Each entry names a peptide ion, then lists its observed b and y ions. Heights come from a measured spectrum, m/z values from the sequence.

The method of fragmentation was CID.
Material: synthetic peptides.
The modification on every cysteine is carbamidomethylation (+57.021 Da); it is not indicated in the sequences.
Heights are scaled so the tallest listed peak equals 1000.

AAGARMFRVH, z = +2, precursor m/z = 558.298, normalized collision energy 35
200.103|40 = b3
214.124|20 = b5^2+
255.145|90 = y2
271.140|50 = b4
345.181|20 = y5^2+
353.179|20 = b7^2+
411.246|140 = y3
423.232|80 = y6^2+
427.241|190 = b5
431.229|1000 = b8^2+
480.763|450 = b9^2+
487.261|170 = y8^2+
522.780|190 = y9^2+
689.355|270 = y5
705.350|90 = b7
845.456|120 = y6
861.451|60 = b8
916.493|70 = y7
960.520|110 = b9

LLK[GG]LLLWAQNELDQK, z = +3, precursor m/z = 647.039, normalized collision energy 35
227.175|150 = b2
235.160|30 = b3^2+
252.145|20 = y4^2+
275.171|270 = y2
291.702|20 = b4^2+
348.244|60 = b5^2+
373.688|180 = y6^2+
390.198|820 = y3
404.786|100 = b6^2+
437.717|260 = y7^2+
469.313|360 = b3
473.235|570 = y8^2+
497.826|650 = b7^2+
503.282|510 = y4
533.345|930 = b8^2+
566.275|1000 = y9^2+
582.397|410 = b4
597.374|660 = b9^2+
622.817|990 = y10^2+
632.325|720 = y5
654.395|90 = b10^2+
679.359|120 = y11^2+
695.481|570 = b5
718.917|910 = b11^2+
735.901|280 = y12^2+
746.368|920 = y6
775.459|640 = b12^2+
808.565|980 = b6
832.972|410 = b13^2+
856.970|890 = y13^2+
874.427|570 = y7
897.001|450 = b14^2+
913.512|130 = y14^2+
945.464|520 = y8
994.645|420 = b7
1065.682|250 = b8
1131.543|50 = y9
1193.740|80 = b9

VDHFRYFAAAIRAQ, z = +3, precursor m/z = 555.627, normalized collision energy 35
279.672|28 = y5^2+
315.190|28 = y6^2+
328.169|28 = b5^2+
350.709|28 = y7^2+
352.162|111 = b3
374.215|139 = y3
409.701|139 = b6^2+
424.243|28 = y8^2+
483.235|611 = b7^2+
487.299|555 = y4
499.230|83 = b4
505.775|194 = y9^2+
518.754|944 = b8^2+
558.336|56 = y5
583.825|250 = y10^2+
589.791|583 = b10^2+
629.373|778 = y6
646.333|56 = b11^2+
655.331|56 = b5
657.359|1000 = y11^2+
700.410|527 = y7
724.383|167 = b12^2+
725.889|583 = y12^2+
759.902|555 = b13^2+
783.402|194 = y13^2+
818.394|28 = b6
847.478|56 = y8
965.463|139 = b7
1036.500|83 = b8

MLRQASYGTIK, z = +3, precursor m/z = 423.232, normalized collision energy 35
130.602|30 = y2^2+
147.113|50 = y1
201.120|210 = b3^2+
245.132|70 = b2
260.197|30 = y2
265.149|30 = b4^2+
291.168|80 = y5^2+
300.668|90 = b5^2+
334.684|40 = y6^2+
344.184|180 = b6^2+
361.245|40 = y3
370.203|40 = y7^2+
401.233|220 = b3
418.266|140 = y4
454.226|20 = b8^2+
504.750|60 = b9^2+
512.283|420 = y9^2+
529.292|40 = b4
561.292|110 = b10^2+
568.825|1000 = y10^2+
581.329|320 = y5
600.329|70 = b5
668.361|170 = y6
687.361|60 = b6
739.398|20 = y7

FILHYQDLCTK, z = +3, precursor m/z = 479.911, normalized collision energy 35
261.160|120 = b2
401.716|20 = b6^2+
408.191|20 = y3
459.229|20 = b7^2+
464.216|30 = y7^2+
511.303|10 = b4
521.275|30 = y4
532.745|60 = y8^2+
589.287|1000 = y9^2+
636.302|50 = y5
645.829|120 = y10^2+
646.311|60 = b10^2+
764.361|10 = y6
927.424|50 = y7

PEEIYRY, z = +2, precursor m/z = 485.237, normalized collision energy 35
182.081|70 = y1
227.103|370 = b2
338.182|100 = y2
356.145|240 = b3
372.190|20 = y5^2+
394.701|360 = b6^2+
469.229|120 = b4
501.246|320 = y3
614.330|310 = y4
632.293|10 = b5
743.372|1000 = y5
788.394|50 = b6
872.415|270 = y6

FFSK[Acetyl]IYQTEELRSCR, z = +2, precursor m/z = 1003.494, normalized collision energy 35
295.144|110 = b2
335.150|180 = y2
382.176|60 = b3
422.182|610 = y3
475.230|50 = y7^2+
478.747|20 = b7^2+
525.753|30 = y8^2+
529.271|20 = b8^2+
552.282|190 = b4
578.283|60 = y4
589.783|70 = y9^2+
593.793|40 = b9^2+
658.314|40 = b10^2+
665.366|370 = b5
671.314|360 = y10^2+
691.367|1000 = y5
714.856|60 = b11^2+
727.856|170 = y11^2+
792.906|120 = b12^2+
812.909|230 = y12^2+
820.409|890 = y6
828.429|170 = b6
836.422|40 = b13^2+
856.425|890 = y13^2+
916.438|40 = b14^2+
929.959|340 = y14^2+
949.452|300 = y7
956.488|220 = b7
1050.500|250 = y8
1057.535|100 = b8
1178.558|120 = y9
1186.578|220 = b9
1315.620|140 = b10
1341.622|320 = y10
1428.705|10 = b11
1454.706|80 = y11
1584.806|420 = b12
1624.811|20 = y12
1671.838|90 = b13
1711.843|30 = y13
1831.868|180 = b14